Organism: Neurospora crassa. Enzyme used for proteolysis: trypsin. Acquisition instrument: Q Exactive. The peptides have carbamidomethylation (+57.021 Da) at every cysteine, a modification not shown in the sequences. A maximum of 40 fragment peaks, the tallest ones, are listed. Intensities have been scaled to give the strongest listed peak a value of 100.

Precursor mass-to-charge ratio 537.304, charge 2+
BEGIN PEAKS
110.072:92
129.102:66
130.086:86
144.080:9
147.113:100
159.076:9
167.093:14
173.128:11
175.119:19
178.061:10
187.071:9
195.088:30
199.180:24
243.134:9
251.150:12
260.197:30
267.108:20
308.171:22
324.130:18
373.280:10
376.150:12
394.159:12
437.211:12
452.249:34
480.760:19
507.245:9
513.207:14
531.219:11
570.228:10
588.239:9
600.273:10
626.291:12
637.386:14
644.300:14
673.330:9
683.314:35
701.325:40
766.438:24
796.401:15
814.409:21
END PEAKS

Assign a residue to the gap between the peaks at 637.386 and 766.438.
The peaks are 129.052 apart, matching glutamate (E) with residue mass 129.043.

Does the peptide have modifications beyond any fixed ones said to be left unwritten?
Nope.

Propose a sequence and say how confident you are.
- IGHEYTLIK	0.99

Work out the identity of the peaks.
110.072 is immonium H; 129.102 is y1-H2O; 130.086 is y1-NH3; 147.113 is y1; 167.093 is int GH-CO; 195.088 is int GH; 260.197 is y2; 267.108 is int HE; 308.171 is b3; 324.130 is int GHE; 373.280 is y3; 376.150 is int EYT-H2O; 394.159 is int EYT; 437.211 is b4; 452.249 is y7^2; 480.760 is y8^2; 507.245 is int EYTL; 531.219 is int HEYT; 600.273 is b5; 637.386 is y5; 673.330 is a6; 683.314 is b6-H2O; 701.325 is b6; 766.438 is y6; 796.401 is b7-H2O; 814.409 is b7